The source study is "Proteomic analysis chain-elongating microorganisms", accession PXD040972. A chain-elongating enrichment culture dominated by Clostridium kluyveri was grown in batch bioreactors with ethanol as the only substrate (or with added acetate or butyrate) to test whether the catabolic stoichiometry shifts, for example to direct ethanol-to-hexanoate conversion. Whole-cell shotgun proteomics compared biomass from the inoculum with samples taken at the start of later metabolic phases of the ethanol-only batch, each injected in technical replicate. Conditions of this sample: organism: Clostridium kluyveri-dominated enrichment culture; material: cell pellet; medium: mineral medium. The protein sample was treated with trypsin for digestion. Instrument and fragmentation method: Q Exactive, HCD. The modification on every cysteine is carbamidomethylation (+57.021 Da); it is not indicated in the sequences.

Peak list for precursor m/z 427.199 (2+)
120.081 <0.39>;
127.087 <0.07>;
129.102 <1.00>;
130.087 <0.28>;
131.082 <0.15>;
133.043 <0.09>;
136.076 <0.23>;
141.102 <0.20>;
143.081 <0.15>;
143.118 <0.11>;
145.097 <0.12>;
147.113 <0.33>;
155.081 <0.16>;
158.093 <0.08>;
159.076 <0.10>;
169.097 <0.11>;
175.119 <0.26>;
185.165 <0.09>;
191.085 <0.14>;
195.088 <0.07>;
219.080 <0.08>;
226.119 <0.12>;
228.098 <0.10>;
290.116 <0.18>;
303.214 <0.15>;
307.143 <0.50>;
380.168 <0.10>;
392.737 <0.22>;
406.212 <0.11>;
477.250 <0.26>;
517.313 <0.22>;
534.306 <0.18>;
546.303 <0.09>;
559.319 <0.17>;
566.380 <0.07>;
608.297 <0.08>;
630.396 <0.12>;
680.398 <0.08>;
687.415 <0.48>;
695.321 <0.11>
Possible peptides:
1. ASSMAVCK: near certain
Elemental formula: C33H60N10O12S2
Matched intensity: 43%
Observed mass: 852.383 Da
Order taken from the database: A1-S2, S3-M4
Peak labels: {"y1-H2O": 129.10, "y2": 307.14, "y1": 147.11, "y1-NH3": 130.09, "y4": 477.25, "y2-NH3": 290.12, "a2": 131.08, "y3": 406.21, "y6": 695.32, "b2": 159.08, "b3-H2O": 228.10, "imm(C(cam))": 133.04}